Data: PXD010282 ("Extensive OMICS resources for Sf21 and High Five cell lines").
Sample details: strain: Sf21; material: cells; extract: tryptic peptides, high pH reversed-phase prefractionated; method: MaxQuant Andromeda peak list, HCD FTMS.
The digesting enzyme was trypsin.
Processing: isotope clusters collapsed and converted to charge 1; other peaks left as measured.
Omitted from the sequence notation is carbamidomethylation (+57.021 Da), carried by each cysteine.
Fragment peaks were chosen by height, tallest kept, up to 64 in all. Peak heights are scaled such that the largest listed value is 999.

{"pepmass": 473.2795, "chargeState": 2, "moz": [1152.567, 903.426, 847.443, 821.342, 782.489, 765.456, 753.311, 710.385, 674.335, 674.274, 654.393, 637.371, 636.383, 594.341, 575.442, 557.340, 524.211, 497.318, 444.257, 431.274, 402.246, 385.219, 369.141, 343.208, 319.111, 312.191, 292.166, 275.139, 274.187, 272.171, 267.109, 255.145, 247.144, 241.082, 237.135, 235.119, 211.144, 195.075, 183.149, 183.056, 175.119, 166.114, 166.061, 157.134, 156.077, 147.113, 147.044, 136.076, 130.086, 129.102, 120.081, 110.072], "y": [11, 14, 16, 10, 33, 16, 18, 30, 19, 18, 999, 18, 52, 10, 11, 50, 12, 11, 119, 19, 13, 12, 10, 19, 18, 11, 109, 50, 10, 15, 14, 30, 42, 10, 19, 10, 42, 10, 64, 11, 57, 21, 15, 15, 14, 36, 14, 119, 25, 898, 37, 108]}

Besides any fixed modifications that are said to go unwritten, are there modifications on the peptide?
No.

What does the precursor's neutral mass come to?
Neutral mass = 2 × (m/z − 1.00728) = 944.544 Da.

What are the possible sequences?
YKPLTAPR
Match probability: 99%

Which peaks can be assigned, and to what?
175.119 y1; 272.171 y2; 343.208 y3; 444.257 y4; 557.340 y5; 654.393 y6; 782.489 y7; 292.166 b2; 255.145 y2-NH3; 636.383 y6-H2O; 637.371 y6-NH3; 765.456 y7-NH3; 275.139 b2-NH3; 183.149 int(PL-CO); 211.144 int(PL); 312.191 int(PLT); 136.076 immonium Y